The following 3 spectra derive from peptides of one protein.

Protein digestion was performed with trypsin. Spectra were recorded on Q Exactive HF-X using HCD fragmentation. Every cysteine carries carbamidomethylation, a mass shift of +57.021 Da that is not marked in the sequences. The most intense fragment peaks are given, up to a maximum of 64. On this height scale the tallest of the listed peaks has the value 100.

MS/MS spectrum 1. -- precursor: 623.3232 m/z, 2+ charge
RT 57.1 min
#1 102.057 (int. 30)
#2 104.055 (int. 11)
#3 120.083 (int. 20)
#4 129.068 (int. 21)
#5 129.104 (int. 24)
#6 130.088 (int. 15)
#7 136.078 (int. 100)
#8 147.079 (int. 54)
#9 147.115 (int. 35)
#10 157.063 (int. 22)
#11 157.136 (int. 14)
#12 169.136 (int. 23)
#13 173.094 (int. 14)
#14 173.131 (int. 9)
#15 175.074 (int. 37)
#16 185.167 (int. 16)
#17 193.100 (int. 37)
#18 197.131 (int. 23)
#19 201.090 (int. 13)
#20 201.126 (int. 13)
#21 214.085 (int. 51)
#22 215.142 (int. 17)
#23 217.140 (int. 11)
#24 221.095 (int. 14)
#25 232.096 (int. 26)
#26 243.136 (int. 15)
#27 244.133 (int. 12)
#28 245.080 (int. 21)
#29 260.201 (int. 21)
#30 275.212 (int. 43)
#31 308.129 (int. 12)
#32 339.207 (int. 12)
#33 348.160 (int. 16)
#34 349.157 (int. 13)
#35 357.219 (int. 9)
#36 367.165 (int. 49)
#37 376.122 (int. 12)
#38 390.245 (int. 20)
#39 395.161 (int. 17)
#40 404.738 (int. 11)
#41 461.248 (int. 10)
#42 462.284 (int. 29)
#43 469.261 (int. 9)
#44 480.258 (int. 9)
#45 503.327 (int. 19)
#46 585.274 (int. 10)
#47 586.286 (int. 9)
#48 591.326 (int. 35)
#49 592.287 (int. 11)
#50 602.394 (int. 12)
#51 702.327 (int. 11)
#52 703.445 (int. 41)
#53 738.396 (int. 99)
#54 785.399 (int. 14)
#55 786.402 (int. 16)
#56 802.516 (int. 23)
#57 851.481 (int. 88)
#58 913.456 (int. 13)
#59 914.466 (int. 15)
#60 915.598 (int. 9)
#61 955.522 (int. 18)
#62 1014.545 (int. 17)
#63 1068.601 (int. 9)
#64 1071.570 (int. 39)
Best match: SSGYLFEAMLK
Conf.: 0.99
Labelled peaks:
136.078,immonium Y
738.396,y6
851.481,y7
147.079,a2
214.085,b3-H2O
367.165,a4
1071.570,y9
193.100,GY-CO internal
175.074,b2
147.115,y1
591.326,y5
102.057,immonium E
462.284,y4
232.096,b3
129.104,y1-H2O
157.063,b2-H2O
260.201,y2
120.083,immonium F
395.161,b4
1014.545,y8
348.160,FEA internal
130.088,y1-NH3
173.094,EA-CO internal
221.095,GY internal
201.090,EA internal
308.129,SGY internal
104.055,immonium M
461.248,LFEA internal

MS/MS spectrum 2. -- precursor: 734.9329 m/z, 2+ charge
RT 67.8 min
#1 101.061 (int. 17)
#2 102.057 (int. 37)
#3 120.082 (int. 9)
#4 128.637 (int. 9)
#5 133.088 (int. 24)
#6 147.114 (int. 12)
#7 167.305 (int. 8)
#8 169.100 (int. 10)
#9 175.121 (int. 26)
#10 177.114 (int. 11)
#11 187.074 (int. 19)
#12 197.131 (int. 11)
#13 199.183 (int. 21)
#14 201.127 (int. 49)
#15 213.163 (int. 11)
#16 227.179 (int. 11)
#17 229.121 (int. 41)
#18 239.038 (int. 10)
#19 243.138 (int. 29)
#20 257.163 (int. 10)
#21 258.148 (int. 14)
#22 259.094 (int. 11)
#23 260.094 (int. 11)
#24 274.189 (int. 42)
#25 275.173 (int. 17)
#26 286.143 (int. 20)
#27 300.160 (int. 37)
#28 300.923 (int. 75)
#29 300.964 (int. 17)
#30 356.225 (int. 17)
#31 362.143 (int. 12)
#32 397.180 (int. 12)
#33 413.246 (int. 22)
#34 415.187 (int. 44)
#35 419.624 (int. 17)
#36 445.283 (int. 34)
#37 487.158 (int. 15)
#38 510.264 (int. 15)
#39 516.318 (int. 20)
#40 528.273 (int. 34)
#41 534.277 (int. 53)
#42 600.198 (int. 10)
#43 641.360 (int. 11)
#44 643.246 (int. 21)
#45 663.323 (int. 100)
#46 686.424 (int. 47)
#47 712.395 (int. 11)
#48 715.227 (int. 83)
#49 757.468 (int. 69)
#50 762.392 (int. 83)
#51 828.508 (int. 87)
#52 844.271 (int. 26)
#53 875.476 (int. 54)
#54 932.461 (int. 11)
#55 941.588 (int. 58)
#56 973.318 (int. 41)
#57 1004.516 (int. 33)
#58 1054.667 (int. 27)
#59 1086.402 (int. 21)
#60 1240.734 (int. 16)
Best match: DLGELLAAGLAGIQK
Conf.: 0.99
Labelled peaks:
828.508,y9
757.468,y8
941.588,y10
201.127,a2
686.424,y7
415.187,b4
229.121,b2
102.057,immonium E
300.160,LGE internal
528.273,b5
445.283,y4
1054.667,y11
413.246,LGEL internal
286.143,b3
516.318,y5
275.173,y2
356.225,ELL internal
1240.734,y13
510.264,b5-H2O
258.148,a3
397.180,b4-H2O
147.114,y1
641.360,b6
712.395,b7
257.163,y2-H2O

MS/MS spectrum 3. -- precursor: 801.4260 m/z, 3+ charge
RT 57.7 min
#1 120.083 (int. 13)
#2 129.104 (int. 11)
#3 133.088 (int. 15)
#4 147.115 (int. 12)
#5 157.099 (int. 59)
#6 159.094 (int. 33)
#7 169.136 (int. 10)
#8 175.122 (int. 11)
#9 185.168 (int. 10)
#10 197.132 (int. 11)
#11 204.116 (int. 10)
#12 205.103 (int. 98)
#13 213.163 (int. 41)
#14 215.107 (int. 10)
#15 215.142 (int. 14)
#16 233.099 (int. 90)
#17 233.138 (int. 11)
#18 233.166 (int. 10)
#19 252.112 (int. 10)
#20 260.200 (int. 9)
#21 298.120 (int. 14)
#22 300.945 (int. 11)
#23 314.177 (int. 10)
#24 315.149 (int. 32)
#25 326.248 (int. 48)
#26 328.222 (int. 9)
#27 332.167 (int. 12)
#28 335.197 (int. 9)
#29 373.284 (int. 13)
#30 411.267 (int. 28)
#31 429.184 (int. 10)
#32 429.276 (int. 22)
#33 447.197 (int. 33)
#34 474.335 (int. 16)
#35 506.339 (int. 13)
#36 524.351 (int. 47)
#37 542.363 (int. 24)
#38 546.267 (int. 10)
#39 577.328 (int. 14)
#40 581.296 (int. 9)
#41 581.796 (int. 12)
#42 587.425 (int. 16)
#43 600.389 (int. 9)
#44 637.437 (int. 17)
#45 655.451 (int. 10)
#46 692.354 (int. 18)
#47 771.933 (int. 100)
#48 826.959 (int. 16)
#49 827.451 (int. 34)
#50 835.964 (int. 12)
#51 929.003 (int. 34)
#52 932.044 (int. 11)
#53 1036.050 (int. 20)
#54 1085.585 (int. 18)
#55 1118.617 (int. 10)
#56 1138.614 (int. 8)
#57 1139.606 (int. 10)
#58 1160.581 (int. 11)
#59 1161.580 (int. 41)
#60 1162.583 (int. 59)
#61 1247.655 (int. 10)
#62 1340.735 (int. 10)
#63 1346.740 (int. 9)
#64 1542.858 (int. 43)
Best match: TMVDVWQPVVEAVQKN(+0.98)ELTSK
Conf.: 0.98
Labelled peaks:
771.933,y14²⁺
205.103,a2
233.099,b2
1542.858,y14
929.003,y16²⁺
827.451,y15-NH3²⁺
159.094,y3-H2O²⁺
447.197,b4
315.149,WQ internal
1036.050,y18²⁺
1085.585,y19²⁺
692.354,y6
826.959,y15-H2O²⁺
215.142,LT internal
577.328,y5
835.964,y15²⁺
147.115,y1
332.167,b3
129.104,y1-H2O
197.132,PV internal
546.267,b5
1247.655,y11
169.136,PV-CO internal
314.177,VDV internal
1118.617,y10
215.107,VD internal
429.184,b4-H2O
1346.740,y12
335.197,y3

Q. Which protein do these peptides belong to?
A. phosphoenolpyruvate--glycerone phosphotransferase (dhaL, A0A2R8A430, Carnobacterium divergens).

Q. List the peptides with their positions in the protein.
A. DLGELLAAGLAGIQK (98-112), TMVDVWQPVVEAVQKNELTSK (122-142), SSGYLFEAMLK (178-188).

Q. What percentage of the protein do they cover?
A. 24% coverage, from 47 of 193 residues.